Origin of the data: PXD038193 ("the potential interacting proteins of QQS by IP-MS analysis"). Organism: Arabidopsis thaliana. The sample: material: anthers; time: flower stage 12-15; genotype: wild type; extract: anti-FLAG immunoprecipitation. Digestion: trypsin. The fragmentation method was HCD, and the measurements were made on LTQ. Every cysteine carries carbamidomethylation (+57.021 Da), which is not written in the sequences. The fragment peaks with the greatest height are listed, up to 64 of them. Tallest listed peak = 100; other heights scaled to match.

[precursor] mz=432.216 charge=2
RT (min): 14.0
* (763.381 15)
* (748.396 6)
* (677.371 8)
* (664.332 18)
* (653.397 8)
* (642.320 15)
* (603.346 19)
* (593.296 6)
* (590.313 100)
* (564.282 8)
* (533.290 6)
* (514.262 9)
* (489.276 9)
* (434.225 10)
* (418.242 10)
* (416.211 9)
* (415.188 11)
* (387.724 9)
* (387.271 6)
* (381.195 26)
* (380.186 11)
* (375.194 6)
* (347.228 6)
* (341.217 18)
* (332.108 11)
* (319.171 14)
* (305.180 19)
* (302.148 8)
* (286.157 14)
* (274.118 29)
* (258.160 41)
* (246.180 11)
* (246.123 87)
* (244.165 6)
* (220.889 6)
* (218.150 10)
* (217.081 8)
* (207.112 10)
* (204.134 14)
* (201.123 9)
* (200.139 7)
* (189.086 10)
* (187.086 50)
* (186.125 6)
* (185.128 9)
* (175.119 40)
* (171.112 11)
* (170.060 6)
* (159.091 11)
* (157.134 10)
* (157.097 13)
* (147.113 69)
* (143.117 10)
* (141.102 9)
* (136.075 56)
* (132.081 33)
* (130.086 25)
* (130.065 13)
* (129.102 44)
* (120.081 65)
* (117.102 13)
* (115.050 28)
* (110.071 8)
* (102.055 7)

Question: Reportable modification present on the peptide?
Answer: No, there is none to report.

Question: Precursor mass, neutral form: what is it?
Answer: 862.417 Da, found by subtracting 1.00728 from the m/z and multiplying the difference by 2.

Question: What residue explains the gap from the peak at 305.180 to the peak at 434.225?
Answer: The step is 129.045; glutamate (E) has residue mass 129.043 and matches it.

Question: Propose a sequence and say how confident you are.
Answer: SWGVESAK [confident, 99%]

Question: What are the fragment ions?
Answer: 147.113 [y1]; 218.150 [y2]; 305.180 [y3]; 434.225 [y4]; 533.290 [y5]; 590.313 [y6]; 274.118 [b2]; 129.102 [y1-H2O]; 130.086 [y1-NH3]; 200.139 [y2-H2O]; 201.123 [y2-NH3]; 416.211 [y4-H2O]; 380.186 [y7-NH3++]; 246.123 [a2]; 102.055 [Imm-E]; 159.091 [Imm-W]